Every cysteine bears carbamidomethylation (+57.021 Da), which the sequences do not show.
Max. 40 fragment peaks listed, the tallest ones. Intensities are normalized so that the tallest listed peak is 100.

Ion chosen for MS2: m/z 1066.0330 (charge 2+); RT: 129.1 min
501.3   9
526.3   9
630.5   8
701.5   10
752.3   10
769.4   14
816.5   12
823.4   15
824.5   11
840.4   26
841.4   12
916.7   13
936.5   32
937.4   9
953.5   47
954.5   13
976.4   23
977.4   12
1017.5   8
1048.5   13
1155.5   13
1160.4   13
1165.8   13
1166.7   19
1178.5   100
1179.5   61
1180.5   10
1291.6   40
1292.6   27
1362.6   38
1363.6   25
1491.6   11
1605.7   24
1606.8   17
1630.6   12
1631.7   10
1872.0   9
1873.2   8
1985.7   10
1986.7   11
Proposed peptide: AVELINEAIDSCDAEQLLK [99%]
Mods: only the fixed ones; Molecular formula: C90H151N23O34S; Precursor error: -0.0 ppm; Backbone bonds with an ion: 11 of 18; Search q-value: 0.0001; Order taken from the database: A1-E3, D10-S11, Q16-K19
Fragment ions: 501.3 is y4; 630.5 is y5; 701.5 is y6; 816.5 is y7; 976.4 is y8; 1178.5 is y10; 1291.6 is y11; 1362.6 is y12; 1491.6 is y13; 1605.7 is y14; 916.7 is y16++; 526.3 is b5; 769.4 is b7; 840.4 is b8; 953.5 is b9; 1155.5 is b11; 1630.6 is b15; 1160.4 is y10-H2O; 752.3 is b7-NH3; 823.4 is b8-NH3; 936.5 is b9-NH3; 841.4 is b8 13C; 937.4 is b9-NH3 13C; 954.5 is b9 13C; 977.4 is y8 13C; 1179.5 is y10 13C; 1292.6 is y11 13C; 1363.6 is y12 13C; 1606.8 is y14 13C; 1631.7 is b15 13C

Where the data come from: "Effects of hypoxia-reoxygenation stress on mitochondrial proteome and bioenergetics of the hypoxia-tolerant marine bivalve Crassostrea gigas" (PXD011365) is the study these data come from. The sample comes from Magallana gigas. The sample: material: gill mitochondria; extract: phosphoprotein-enriched mitochondrial proteins. The proteins had been digested by trypsin. Fragmented by CID. Expect fragment mass errors of up to 0.5 m/z.